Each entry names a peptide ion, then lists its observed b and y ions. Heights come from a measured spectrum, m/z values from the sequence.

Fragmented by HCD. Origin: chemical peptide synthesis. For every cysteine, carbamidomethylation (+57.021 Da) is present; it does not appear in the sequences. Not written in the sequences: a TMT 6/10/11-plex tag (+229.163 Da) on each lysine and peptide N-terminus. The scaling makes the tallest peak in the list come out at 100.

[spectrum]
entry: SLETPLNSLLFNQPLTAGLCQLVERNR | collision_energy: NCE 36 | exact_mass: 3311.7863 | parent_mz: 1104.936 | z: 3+
           Peak m/z  Relative intensity               label
            175.119                  21                  y1
            289.162                  14                  y2
            317.202                  43                  b1
            430.286                  29                  b2
            445.263                  21                  y3
            559.329                  79                  b3
            658.349                   7             y11(2+)
            660.377                 100                  b4
            708.872                   7             y12(2+)
            813.941                  36             y14(2+)
            870.513                  29                  b6
            877.970                   7             y15(2+)
            934.992                  14             y16(2+)
            984.556                  21                  b7
           1008.526                  14             y17(2+)
           1065.068                   7             y18(2+)
           1071.588                  29                  b8
           1165.126                   7             y20(2+)
           1184.672                  36                  b9
           1222.147                   7             y21(2+)
           1297.756                  29                 b10
           1327.216                  64             y23(2+)
           1377.740                  29             y24(2+)
           1442.261                  14             y25(2+)
           1444.825                   7                 b11
           1498.803                  14             y26(2+)
           1558.868                   7                 b12
           1569.845                  21             b26(2+)
           1626.874                  14                 y14
           1686.926                   7                 b13

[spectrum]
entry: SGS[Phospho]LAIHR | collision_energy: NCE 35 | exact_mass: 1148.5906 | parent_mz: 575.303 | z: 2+
           Peak m/z  Relative intensity               label
            175.119                 100                  y1
            312.178                  34                  y2
            317.202                  10                  b1
            374.224                   5                  b2
            425.262                  30                  y3
            488.247                   3              b7(2+)
            496.299                  45                  y4
            541.222                   4                  b3
            609.383                  34                  y5
            725.343                  16                  b5
            838.427                  14                  b6
            975.486                  13                  b7

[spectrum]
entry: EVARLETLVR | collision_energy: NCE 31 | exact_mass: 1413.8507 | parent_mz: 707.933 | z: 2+
           Peak m/z  Relative intensity               label
            175.119                 100                  y1
            274.187                   4                  y2
            359.213                  15                  b1
            387.271                   4                  y3
            458.281                  12                  b2
            464.277                   6              b6(2+)
            488.319                  37                  y4
            514.801                   4              b7(2+)
            528.830                  42              y9(2+)
            529.318                  15                  b3
            571.343                  11              b8(2+)
            620.877                  31              b9(2+)
            685.419                  21                  b4
            730.446                  14                  y6
            927.546                  31                  b6
           1056.652                   7                  y9
           1141.678                  17                  b8
           1240.746                  73                  b9

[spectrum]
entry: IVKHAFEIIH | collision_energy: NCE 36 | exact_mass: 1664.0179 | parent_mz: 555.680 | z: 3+
           Peak m/z  Relative intensity               label
            156.077                  84                  y1
            269.161                  11                  y2
            343.254                   4                  b1
            382.245                   1                  y3
            400.294                   5              b3(2+)
            442.323                   2                  b2
            468.823                  13              b4(2+)
            504.342                  17              b5(2+)
            577.876                  14              b6(2+)
            642.397                 100              b7(2+)
            698.939                  34              b8(2+)
            755.482                   8              b9(2+)
            799.581                   1                  b3

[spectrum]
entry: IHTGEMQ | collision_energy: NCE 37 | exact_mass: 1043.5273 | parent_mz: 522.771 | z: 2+
           Peak m/z  Relative intensity               label
            147.076                  49                  y1
            278.117                  19                  y2
            319.695                  20              b4(2+)
            343.254                  18                  b1
            384.216                 100              b5(2+)
            449.736                  11              b6(2+)
            480.313                  28                  b2
            581.361                   7                  b3
            638.382                   9                  b4
            767.425                  43                  b5
            898.465                   8                  b6

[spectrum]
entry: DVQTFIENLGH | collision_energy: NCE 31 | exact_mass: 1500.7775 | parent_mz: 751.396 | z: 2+
           Peak m/z  Relative intensity               label
            156.077                 100                  y1
            213.098                  85                  y2
            326.182                  18                  y3
            345.197                   8                  b1
            440.225                  15                  y4
            444.266                   7                  b2
            569.268                  11                  y5
            572.324                  13                  b3
            673.372                  15                  b4
            682.352                   4                  y6
            820.440                  32                  b5
            829.420                   2                  y7
            930.468                   2                  y8
            933.524                  24                  b6
           1062.567                  22                  b7
           1157.595                   1                 y10
           1176.610                  29                  b8
           1289.694                  23                  b9
           1346.715                  29                 b10

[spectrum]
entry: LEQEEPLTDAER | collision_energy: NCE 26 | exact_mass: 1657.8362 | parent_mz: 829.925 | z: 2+
           Peak m/z  Relative intensity               label
            175.119                  46                  y1
            304.162                   3                  y2
            343.254                  31                  b1
            375.199                 100                  y3
            472.297                  34                  b2
            490.226                   5                  y4
            591.273                   4                  y5
            600.355                  13                  b3
            704.357                   1                  y6
            729.398                  25                  b4
            801.410                  48                  y7
            858.441                  56                  b5
            930.453                  14                  y8
            955.493                   2                  b6
           1059.495                   7                  y9
           1068.578                   8                  b7
           1169.625                   4                  b8
           1187.554                  13                 y10
           1284.652                  34                  b9
           1316.596                  15                 y11
           1355.689                   3                 b10
           1484.732                  12                 b11

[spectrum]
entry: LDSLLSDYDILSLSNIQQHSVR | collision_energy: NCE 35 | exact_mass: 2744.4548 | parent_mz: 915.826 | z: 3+
           Peak m/z  Relative intensity               label
            175.119                   9                  y1
            274.187                   3                  y2
            343.254                   7                  b1
            361.219                  11                  y3
            434.243                   1              y7(2+)
            458.281                  11                  b2
            498.278                  13                  y4
            534.781                   3              y9(2+)
            545.313                  10                  b3
            591.323                   2             y10(2+)
            626.337                  14                  y5
            634.839                   2             y11(2+)
            658.397                  43                  b4
            691.381                   1             y12(2+)
            754.395                  22                  y6
            771.481                  44                  b5
            858.513                  15                  b6
            867.480                  12                  y7
            973.540                  44                  b7
            981.522                  15                  y8
           1068.554                  46                  y9
           1136.604                   8                  b8
           1181.639                  20                 y10
           1251.631                 100                  b9
           1268.671                  50                 y11
           1364.715                  19                 b10
           1381.755                  22                 y12
           1477.799                   5                 b11
           1494.839                   3                 y13
           1564.831                   1                 b12
           1609.866                   3                 y14

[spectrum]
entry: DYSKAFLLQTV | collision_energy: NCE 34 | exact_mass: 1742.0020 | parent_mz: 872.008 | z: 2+
           Peak m/z  Relative intensity               label
            118.086                   6                  y1
            219.134                   8                  y2
            345.197                  20                  b1
            347.193                   3                  y3
            508.260                   5                  b2
            512.297                  26              b5(2+)
            585.832                  92              b6(2+)
            595.292                   4                  b3
            642.374                 100              b7(2+)
            698.916                  58              b8(2+)
            699.913                   1             y10(2+)
            762.945                  46              b9(2+)
            791.466                   6                  y7
            813.469                  11             b10(2+)
            952.550                   3                  b4
           1023.588                   5                  b5
           1170.656                   7                  b6
           1283.740                   6                  b7
           1396.824                   4                  b8
           1398.819                   1                 y10

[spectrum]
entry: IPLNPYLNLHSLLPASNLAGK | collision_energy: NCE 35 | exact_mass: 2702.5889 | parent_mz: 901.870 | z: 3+
           Peak m/z  Relative intensity               label
            343.254                  32                  b1
            376.276                  13                  y1
            433.297                  15                  y2
            493.795                   3              y8(2+)
            504.334                  15                  y3
            553.391                   4                  b3
            617.418                   6                  y4
            650.395                   2             y11(2+)
            667.434                  31                  b4
            702.914                  17             b10(2+)
            718.925                   2             y12(2+)
            731.461                   6                  y5
            746.430                  28             b11(2+)
            764.487                   1                  b5
            802.972                   9             b12(2+)
            818.493                  12                  y6
            859.514                   9             b13(2+)
            889.530                   7                  y7
            927.550                  10                  b6
            970.562                   2             y16(2+)
            986.583                 100                  y8
           1019.088                   1             y17(2+)
           1040.634                   9                  b7
           1099.667                  17                  y9
           1154.677                  18                  b8
           1181.178                   3             y20(2+)
           1212.751                   7                 y10
           1267.761                  21                  b9
           1299.783                  12                 y11
           1404.820                   1                 b10
           1436.842                   5                 y12